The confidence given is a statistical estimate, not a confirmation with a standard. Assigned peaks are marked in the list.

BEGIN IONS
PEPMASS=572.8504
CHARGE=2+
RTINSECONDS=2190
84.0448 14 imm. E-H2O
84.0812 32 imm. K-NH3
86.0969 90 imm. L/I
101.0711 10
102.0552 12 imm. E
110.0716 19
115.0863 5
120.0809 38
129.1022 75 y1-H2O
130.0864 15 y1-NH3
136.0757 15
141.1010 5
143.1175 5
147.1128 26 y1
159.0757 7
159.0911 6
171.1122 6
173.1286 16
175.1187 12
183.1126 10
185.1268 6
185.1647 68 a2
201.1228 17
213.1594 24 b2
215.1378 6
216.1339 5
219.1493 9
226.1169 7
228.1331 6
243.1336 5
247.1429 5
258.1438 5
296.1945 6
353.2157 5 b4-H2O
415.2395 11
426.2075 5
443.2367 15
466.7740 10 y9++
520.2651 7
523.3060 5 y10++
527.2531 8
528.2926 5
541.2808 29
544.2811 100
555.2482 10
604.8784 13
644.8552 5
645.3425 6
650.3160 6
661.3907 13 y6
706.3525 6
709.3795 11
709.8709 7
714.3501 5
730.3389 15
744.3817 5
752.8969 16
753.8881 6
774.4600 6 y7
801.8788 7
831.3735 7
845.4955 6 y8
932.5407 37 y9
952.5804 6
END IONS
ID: VISALAEVSKK, 0.99
Modified residues: none; Formula: C51H93N13O16; Share of listed intensity explained: 45%; Backbone bonds with an ion: 6 of 10; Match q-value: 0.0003

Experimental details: Sample: Mus musculus. Sample conditions: strain: NRAS-mutated mouse melanoma cells; material: cultured melanoma cells; medium: HAM F-12 with 10% fetal bovine serum; extract: anti-ARAF immunoprecipitation, on-bead tryptic digest. Proteins were proteolysed with trypsin. The measurements used Q Exactive HF-X as the mass spectrometer and HCD for fragmentation.